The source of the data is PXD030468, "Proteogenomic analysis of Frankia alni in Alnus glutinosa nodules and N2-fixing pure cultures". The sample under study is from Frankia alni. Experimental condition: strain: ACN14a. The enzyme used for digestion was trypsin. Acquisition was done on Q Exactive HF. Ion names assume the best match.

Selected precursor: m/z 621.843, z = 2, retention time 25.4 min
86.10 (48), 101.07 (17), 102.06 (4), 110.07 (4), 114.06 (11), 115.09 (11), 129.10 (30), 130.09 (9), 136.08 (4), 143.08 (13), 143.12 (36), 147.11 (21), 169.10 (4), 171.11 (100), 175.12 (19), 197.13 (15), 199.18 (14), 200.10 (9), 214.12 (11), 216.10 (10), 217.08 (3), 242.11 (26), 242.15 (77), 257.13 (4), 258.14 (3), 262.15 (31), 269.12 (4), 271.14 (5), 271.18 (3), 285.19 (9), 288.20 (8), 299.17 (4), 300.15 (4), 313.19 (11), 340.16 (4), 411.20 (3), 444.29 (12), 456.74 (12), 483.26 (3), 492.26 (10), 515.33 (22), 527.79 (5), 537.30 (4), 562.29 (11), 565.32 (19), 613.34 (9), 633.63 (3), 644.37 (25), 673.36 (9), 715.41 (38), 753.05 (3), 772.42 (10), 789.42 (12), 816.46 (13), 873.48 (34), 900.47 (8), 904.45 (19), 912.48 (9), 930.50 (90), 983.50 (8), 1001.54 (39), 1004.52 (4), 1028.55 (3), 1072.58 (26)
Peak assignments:
mz,ion
175.12,y1
288.20,y2
444.29,y4
515.33,y5
644.37,y6
715.41,y7
816.46,y8
873.48,y9
930.50,y10
1001.54,y11
1072.58,y12
171.11,b2
242.15,b3
313.19,b4
271.18,y2-NH3
912.48,y10-H2O
456.74,y10-H2O^2
492.26,y11-H2O^2
527.79,y12-H2O^2
143.12,a2
285.19,a4
115.09,int(AA-CO)
143.08,int(AA)
200.10,int(AAG)
214.12,int(AAA)
216.10,int(GGT)
257.13,int(AAGG)
271.14,int(AAAG)
86.10,imm. L/I
102.06,imm. E
Leading candidate: VAAAGGTAEAGVIR (near certain)
PTMs: none | Elemental formula: C52H91N17O18 | Theoretical neutral mass: 1241.6728 Da | Matched intensity: 68% | Bonds covered: 11 of 13 | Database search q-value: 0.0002 | Source protein: Transcriptional regulatory protein glnR (FRAAL0936, Q0RS63) | Residues the ladder does not order: V1-A2, G11-V12